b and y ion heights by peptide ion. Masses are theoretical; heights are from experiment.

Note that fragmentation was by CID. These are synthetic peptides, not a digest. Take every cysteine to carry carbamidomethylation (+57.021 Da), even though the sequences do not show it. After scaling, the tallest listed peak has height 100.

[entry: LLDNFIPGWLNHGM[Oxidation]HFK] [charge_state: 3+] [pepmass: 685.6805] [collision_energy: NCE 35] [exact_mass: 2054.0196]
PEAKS
#1 216.124 1 <y3^2>
#2 227.175 4 <b2>
#3 294.181 1 <y2>
#4 318.152 1 <y5^2>
#5 342.202 2 <b3>
#6 386.682 1 <y6^2>
#7 431.240 1 <y3>
#8 456.245 2 <b4>
#9 500.245 1 <y8^2>
#10 578.276 1 <y4>
#11 603.314 7 <b5>
#12 621.795 2 <y10^2>
#13 635.297 1 <y5>
#14 670.322 32 <y11^2>
#15 710.872 1 <b12^2>
#16 716.398 3 <b6>
#17 726.864 20 <y12^2>
#18 739.383 1 <b13^2>
#19 772.356 1 <y6>
#20 800.398 13 <y13^2>
#21 813.451 1 <b7>
#22 857.420 18 <y14^2>
#23 870.472 1 <b8>
#24 886.399 1 <y7>
#25 914.933 100 <y15^2>
#26 954.964 1 <b16^2>
#27 999.483 1 <y8>
#28 1056.551 1 <b9>
#29 1169.635 1 <b10>
#30 1185.562 1 <y9>
#31 1242.584 1 <y10>
#32 1283.678 1 <b11>
#33 1339.636 1 <y11>
#34 1420.737 1 <b12>
END

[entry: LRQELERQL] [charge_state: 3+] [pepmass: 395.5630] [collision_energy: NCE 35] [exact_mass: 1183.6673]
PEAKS
#1 132.102 3 <y1>
#2 199.629 1 <b3^2>
#3 208.634 1 <y3^2>
#4 260.160 1 <y2>
#5 264.150 17 <b4^2>
#6 270.192 5 <b2>
#7 273.156 2 <y4^2>
#8 320.692 55 <b5^2>
#9 329.698 8 <y5^2>
#10 385.214 12 <b6^2>
#11 394.219 1 <y6^2>
#12 398.251 1 <b3>
#13 416.262 17 <y3>
#14 458.248 5 <y7^2>
#15 463.264 4 <b7^2>
#16 527.294 100 <b4>
#17 536.299 5 <y8^2>
#18 545.304 65 <y4>
#19 640.378 5 <b5>
#20 658.388 5 <y5>
#21 769.420 1 <b6>
#22 787.431 1 <y6>
#23 915.489 1 <y7>
END

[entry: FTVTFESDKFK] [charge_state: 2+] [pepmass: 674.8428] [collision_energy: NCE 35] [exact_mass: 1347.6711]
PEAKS
#1 249.123 12 <b2>
#2 294.181 9 <y2>
#3 348.192 1 <b3>
#4 377.193 1 <y6^2>
#5 422.276 25 <y3>
#6 449.239 7 <b4>
#7 450.727 5 <y7^2>
#8 501.251 14 <y8^2>
#9 528.256 1 <b9^2>
#10 537.303 6 <y4>
#11 550.785 66 <y9^2>
#12 596.308 5 <b5>
#13 601.309 28 <y10^2>
#14 601.790 28 <b10^2>
#15 624.335 27 <y5>
#16 725.350 4 <b6>
#17 753.378 44 <y6>
#18 812.383 1 <b7>
#19 900.446 66 <y7>
#20 927.409 17 <b8>
#21 1001.494 100 <y8>
#22 1055.504 7 <b9>
#23 1100.562 39 <y9>
#24 1201.610 3 <y10>
#25 1202.573 19 <b10>
END

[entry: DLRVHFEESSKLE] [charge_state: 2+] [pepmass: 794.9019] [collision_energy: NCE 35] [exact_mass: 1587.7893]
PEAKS
#1 229.118 1 <b2>
#2 261.145 2 <y2>
#3 385.219 5 <b3>
#4 389.239 2 <y3>
#5 411.198 1 <y7^2>
#6 449.233 2 <b7^2>
#7 476.271 2 <y4>
#8 484.288 4 <b4>
#9 513.754 3 <b8^2>
#10 553.262 1 <y9^2>
#11 557.270 5 <b9^2>
#12 563.304 5 <y5>
#13 600.786 5 <b10^2>
#14 621.347 15 <b5>
#15 664.833 52 <b11^2>
#16 680.846 4 <y11^2>
#17 692.346 7 <y6>
#18 721.375 100 <b12^2>
#19 737.388 74 <y12^2>
#20 768.415 13 <b6>
END

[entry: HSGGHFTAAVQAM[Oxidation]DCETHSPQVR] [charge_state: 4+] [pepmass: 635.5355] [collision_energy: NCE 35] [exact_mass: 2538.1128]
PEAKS
#1 208.428 2 <b6^3>
#2 225.098 9 <b2>
#3 238.604 7 <b5^2>
#4 242.110 1 <b7^3>
#5 274.187 4 <y2>
#6 275.484 2 <y7^3>
#7 282.120 5 <b3>
#8 312.138 19 <b6^2>
#9 318.498 2 <y8^3>
#10 322.491 3 <b10^3>
#11 339.141 8 <b4>
#12 362.198 15 <y6^2>
#13 362.662 15 <b7^2>
#14 365.177 2 <b11^3>
#15 398.180 42 <b8^2>
#16 402.246 4 <y3>
#17 410.184 6 <y10^3>
#18 433.699 76 <b9^2>
#19 459.196 7 <y11^3>
#20 476.200 37 <b5>
#21 476.210 37 <b14^3>
#22 477.244 10 <y8^2>
#23 483.233 49 <b10^2>
#24 499.299 31 <y4>
#25 525.561 13 <y13^3>
#26 529.554 25 <b15^3>
#27 547.262 47 <b11^2>
#28 557.259 43 <y9^2>
#29 572.568 12 <b16^3>
#30 582.263 31 <y15^3>
#31 582.781 54 <b12^2>
#32 605.942 25 <y16^3>
#33 606.251 25 <b17^3>
#34 614.772 67 <y10^2>
#35 623.268 86 <b6>
#36 656.299 22 <b13^2>
#37 680.948 9 <b19^3>
#38 688.290 57 <y11^2>
#39 688.647 57 <y18^3>
#40 713.299 11 <b20^3>
#41 713.812 11 <b14^2>
#42 723.809 100 <y12^2>
#43 724.316 100 <b7>
#44 734.334 2 <y19^3>
#45 753.341 9 <y20^3>
#46 755.985 16 <b21^3>
#47 772.348 21 <y21^3>
#48 787.838 100 <y13^2>
#49 789.008 39 <b22^3>
#50 793.827 25 <b15^2>
#51 801.359 25 <y22^3>
#52 824.437 19 <y7>
#53 837.372 65 <y14^2>
#54 858.349 12 <b16^2>
#55 866.390 31 <b9>
#56 872.891 37 <y15^2>
#57 908.409 48 <y16^2>
#58 908.872 48 <b17^2>
#59 953.480 2 <y8>
#60 958.933 41 <y17^2>
#61 965.459 8 <b10>
#62 977.402 5 <b18^2>
#63 1020.918 3 <b19^2>
#64 1032.467 3 <y18^2>
#65 1069.444 3 <b20^2>
#66 1093.517 3 <b11>
#67 1113.511 3 <y9>
#68 1133.474 4 <b21^2>
#69 1201.534 1 <y22^2>
#70 1228.537 1 <y10>
END

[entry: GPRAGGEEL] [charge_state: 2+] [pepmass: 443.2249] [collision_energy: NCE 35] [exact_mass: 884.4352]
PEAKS
#1 132.102 5 <y1>
#2 155.081 1 <b2>
#3 248.635 1 <b6^2>
#4 261.145 4 <y2>
#5 311.183 5 <b3>
#6 313.156 4 <b7^2>
#7 366.188 1 <y7^2>
#8 377.678 100 <b8^2>
#9 382.220 3 <b4>
#10 390.187 1 <y3>
#11 414.714 1 <y8^2>
#12 439.241 1 <b5>
#13 447.209 1 <y4>
#14 496.263 2 <b6>
#15 504.230 1 <y5>
#16 575.267 3 <y6>
#17 625.305 29 <b7>
#18 731.368 1 <y7>
#19 754.348 40 <b8>
END

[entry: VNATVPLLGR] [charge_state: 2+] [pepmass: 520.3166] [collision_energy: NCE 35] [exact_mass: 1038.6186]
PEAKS
#1 175.119 1 <y1>
#2 214.119 10 <b2>
#3 232.140 3 <y2>
#4 278.184 1 <y5^2>
#5 285.156 8 <b3>
#6 327.719 1 <y6^2>
#7 345.224 1 <y3>
#8 378.242 1 <y7^2>
#9 386.203 8 <b4>
#10 413.761 1 <y8^2>
#11 458.309 1 <y4>
#12 470.782 3 <y9^2>
#13 485.272 33 <b5>
#14 555.361 100 <y5>
#15 582.325 1 <b6>
#16 654.430 20 <y6>
#17 695.409 1 <b7>
#18 755.477 24 <y7>
#19 808.493 3 <b8>
#20 826.515 27 <y8>
#21 865.514 1 <b9>
#22 940.557 1 <y9>
END